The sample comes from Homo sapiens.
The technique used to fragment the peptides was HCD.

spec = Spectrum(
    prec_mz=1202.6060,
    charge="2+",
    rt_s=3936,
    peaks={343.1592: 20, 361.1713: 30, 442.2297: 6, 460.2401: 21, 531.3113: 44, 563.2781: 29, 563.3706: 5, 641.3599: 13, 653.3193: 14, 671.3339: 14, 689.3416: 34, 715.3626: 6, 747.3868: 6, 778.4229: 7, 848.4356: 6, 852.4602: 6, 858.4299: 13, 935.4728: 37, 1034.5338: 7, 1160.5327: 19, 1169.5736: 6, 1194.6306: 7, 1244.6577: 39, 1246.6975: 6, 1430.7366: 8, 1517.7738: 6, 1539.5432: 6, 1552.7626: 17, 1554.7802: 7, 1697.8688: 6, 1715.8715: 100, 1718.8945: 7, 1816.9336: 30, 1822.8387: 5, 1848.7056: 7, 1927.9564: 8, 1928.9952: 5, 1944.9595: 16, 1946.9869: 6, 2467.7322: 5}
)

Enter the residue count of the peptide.
24 residues long.

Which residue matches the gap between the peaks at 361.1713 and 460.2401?
The gap is 99.0688, which matches valine (V), residue mass 99.0684.

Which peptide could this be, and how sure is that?
- STTAVQTPTSGEPLVSTSEPLSSK (0.99)

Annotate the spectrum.
- 531.31: y5
- 747.39: y7
- 848.44: y8
- 935.47: y9
- 1034.53: y10
- 1244.66: y12
- 1430.74: y14
- 1517.77: y15
- 1715.87: y17
- 858.43: y17^2
- 1816.93: y18
- 1944.96: y19
- 361.17: b4
- 460.24: b5
- 689.34: b7
- 1160.53: b12
- 1697.87: y17-18
- 1927.96: y19-17
- 343.16: b4-18
- 442.23: b5-18
- 671.33: b7-18

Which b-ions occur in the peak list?
b4, b5, b7 and b12.

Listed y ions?
y5, y7, y8, y9, y10, y12, y14, y15, y17, y18 and y19.

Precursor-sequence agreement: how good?
Computed m/z 1202.6081, giving -1.8 ppm error.